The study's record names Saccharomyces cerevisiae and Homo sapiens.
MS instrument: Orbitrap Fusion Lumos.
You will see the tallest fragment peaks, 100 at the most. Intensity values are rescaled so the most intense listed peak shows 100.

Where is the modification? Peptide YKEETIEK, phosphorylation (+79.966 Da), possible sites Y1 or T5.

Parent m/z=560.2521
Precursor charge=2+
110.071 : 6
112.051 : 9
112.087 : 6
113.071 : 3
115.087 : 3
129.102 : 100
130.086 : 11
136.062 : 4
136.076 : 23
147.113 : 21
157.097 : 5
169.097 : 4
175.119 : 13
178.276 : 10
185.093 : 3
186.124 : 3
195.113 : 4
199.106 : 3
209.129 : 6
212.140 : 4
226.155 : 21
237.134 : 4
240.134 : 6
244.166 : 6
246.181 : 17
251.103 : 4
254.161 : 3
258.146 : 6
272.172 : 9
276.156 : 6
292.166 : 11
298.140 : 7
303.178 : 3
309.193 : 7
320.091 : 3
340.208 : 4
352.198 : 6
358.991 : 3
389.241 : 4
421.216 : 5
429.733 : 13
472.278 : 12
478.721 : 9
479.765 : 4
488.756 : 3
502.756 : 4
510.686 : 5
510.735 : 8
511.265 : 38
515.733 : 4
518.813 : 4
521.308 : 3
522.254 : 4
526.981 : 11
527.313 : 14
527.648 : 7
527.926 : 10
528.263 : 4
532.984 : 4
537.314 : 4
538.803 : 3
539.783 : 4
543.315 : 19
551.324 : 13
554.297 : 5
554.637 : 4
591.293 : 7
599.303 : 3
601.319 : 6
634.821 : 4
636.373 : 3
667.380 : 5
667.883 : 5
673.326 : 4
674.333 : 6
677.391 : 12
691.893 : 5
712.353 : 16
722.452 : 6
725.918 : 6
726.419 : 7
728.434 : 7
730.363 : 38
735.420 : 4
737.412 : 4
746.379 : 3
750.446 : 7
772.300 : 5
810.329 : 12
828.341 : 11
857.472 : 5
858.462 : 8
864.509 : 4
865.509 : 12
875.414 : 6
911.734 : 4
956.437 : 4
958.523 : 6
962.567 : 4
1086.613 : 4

On the basis of b2+ at 292.166, y7++ at 478.721 and y6+ at 828.341, the site that fits is T5, not Y1. The location is T5: YKEET[Phospho]IEK.

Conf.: 99%
Marked peaks: 129.10 -> y1-H2O+, 730.36 -> y6-H3PO4+, 511.27 -> precursor-H3PO4++, 136.08 -> imm Y, 147.11 -> y1+, 429.73 -> y7-H3PO4++, 810.33 -> y6-H2O+, 472.28 -> y4-H3PO4+, 292.17 -> b2+, 130.09 -> y1-NH3+, 828.34 -> y6+, 478.72 -> y7++, 858.46 -> y7-H3PO4+, 601.32 -> y5-H3PO4+, 258.15 -> y2-H2O+, 276.16 -> y2+, 875.41 -> b7-H3PO4+, 956.44 -> y7+, 389.24 -> y3+, 746.38 -> b6-H3PO4+